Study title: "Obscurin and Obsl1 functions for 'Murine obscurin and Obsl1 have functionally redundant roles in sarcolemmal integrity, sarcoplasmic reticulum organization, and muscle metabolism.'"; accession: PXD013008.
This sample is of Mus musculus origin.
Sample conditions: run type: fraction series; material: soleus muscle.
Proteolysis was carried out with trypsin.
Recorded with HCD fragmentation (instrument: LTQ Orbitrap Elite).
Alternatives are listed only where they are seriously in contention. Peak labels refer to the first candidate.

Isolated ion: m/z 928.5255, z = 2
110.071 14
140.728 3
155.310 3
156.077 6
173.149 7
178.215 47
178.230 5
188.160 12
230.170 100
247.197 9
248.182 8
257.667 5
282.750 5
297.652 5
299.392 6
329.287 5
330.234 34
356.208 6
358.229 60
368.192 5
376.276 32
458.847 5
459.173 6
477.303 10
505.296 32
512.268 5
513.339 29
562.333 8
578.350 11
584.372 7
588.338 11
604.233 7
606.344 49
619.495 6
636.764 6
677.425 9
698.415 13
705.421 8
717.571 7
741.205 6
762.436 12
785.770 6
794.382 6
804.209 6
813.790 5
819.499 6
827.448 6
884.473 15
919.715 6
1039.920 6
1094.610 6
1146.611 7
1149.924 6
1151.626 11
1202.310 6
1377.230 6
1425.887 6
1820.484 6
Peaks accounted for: 376.276 [y(1)], 513.339 [y(2)], 584.372 [y(3)], 698.415 [y(5)], 827.448 [y(6)], 884.473 [y(7)], 1094.610 [y(9)], 1151.626 [y(10)], 358.229 [b(1)], 505.296 [b(2)], 606.344 [b(3)], 705.421 [b(4)], 762.436 [b(5)], 588.338 [b(3)-H2O], 330.234 [a(1)], 477.303 [a(2)], 578.350 [a(3)], 110.071 [imm. H], 230.170 [cleaved tag]
Peptide matches:
1. [TMT6plex]-QFTVGPLGEGGAHK[TMT6plex]: 0.99
Calculated mass: 1855.0358 Da
Intensity explained: 62%
Bonds covered: 11 of 13
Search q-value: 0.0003
Neutral mass: 1855.036 Da
Specificity: one end was not made by the enzyme
Order taken from the database: P6-L7